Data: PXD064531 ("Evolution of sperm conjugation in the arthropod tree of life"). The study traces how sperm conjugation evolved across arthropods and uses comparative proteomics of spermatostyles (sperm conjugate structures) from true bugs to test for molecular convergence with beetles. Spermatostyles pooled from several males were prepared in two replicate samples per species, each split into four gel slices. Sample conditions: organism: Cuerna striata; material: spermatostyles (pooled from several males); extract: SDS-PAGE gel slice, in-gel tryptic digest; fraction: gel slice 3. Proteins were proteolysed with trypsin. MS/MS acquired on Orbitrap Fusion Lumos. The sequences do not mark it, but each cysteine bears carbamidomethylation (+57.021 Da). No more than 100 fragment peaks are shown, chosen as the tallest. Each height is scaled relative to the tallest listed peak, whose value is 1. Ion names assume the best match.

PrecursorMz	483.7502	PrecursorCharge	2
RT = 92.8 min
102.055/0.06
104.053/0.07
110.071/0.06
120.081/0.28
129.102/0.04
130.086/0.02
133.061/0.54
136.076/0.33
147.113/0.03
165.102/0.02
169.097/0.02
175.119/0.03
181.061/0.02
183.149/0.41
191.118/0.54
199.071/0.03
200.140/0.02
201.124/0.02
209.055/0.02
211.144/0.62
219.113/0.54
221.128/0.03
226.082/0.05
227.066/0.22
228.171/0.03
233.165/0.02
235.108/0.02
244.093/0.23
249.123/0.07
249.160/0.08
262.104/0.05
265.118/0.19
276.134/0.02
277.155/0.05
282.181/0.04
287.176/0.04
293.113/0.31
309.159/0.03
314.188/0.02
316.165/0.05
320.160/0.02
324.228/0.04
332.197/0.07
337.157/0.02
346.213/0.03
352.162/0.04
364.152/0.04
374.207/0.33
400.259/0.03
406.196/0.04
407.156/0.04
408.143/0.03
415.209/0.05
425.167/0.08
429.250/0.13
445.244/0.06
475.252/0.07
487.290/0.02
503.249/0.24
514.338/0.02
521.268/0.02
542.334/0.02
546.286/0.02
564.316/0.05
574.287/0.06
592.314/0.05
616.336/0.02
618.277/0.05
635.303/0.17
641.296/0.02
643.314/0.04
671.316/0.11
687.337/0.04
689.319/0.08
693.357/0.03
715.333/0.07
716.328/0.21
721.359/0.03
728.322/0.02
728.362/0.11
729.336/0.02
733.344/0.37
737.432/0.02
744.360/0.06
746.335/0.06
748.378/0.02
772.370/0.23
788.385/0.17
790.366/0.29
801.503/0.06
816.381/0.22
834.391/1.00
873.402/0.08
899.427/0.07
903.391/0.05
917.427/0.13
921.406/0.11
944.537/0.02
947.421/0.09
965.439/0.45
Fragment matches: y1 133.061, y2 262.104, y3 425.167, y5 635.303, b2 219.113, b3 332.197, b4 429.250, b5 542.334, y2-18 244.093, y3-18 407.156, y3-17 408.143, y5-17 618.277, b3-18 314.188, a2 191.118, a5 514.338, int IPL 324.228, int PLY 374.207, int LYE 406.196, int IPLY 487.290, int PLYE 503.249, immonium E 102.055, immonium F 120.081, immonium Y 136.076
Top hit: AFIPLYEN
Conf.: 0.99
Modifications: none
Explained intensity: 34%
Protein match: Cytosol aminopeptidase (g.23098, A0A1B6G7K8)
Position in protein: 317-324
Measured neutral mass: 965.486 Da